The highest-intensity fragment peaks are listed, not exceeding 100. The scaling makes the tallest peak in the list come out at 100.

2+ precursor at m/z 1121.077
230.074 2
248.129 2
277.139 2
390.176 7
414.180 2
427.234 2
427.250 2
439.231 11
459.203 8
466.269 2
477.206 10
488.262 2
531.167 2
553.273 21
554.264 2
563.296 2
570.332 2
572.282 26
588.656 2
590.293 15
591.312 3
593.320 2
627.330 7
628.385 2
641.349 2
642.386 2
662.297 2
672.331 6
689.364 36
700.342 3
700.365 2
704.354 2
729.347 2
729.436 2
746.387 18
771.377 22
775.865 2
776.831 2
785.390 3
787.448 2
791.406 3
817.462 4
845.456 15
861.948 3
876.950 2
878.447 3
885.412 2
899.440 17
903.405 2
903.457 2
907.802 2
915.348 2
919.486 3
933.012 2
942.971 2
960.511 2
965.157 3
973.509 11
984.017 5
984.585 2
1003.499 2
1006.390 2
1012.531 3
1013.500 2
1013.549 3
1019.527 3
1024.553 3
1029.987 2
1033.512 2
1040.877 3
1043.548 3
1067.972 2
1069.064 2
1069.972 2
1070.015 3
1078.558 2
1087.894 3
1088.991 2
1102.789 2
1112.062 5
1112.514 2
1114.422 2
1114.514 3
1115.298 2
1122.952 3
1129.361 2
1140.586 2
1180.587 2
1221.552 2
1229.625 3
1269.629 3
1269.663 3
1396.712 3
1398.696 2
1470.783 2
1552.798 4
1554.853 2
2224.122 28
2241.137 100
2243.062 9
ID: [Carbamidomethyl]-FANSLVGVQQQLQAFNTYR
Conf.: 0.75
Explained peaks:
y3	439.231
y4	553.273
y5	700.342
y6	771.377
y7	899.440
y8	1012.531
y9	1140.586
y11	1396.712
y13	1552.798
b3	390.176
b4	477.206
b5	590.293
b6	689.364
b7	746.387
b8	845.456
b9	973.509
b11	1229.625
b13	1470.783
b4-H2O	459.203
b5-H2O	572.282
b6-NH3	672.331
b7-NH3	729.347
a8	817.462
parent-H2O(2+)	1112.062
parent	2241.137

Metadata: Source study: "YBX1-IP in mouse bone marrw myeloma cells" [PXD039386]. The sample originates from Mus musculus. Enzymatic digestion was performed using trypsin. MS2 spectra: CID, acquired on Q Exactive HF.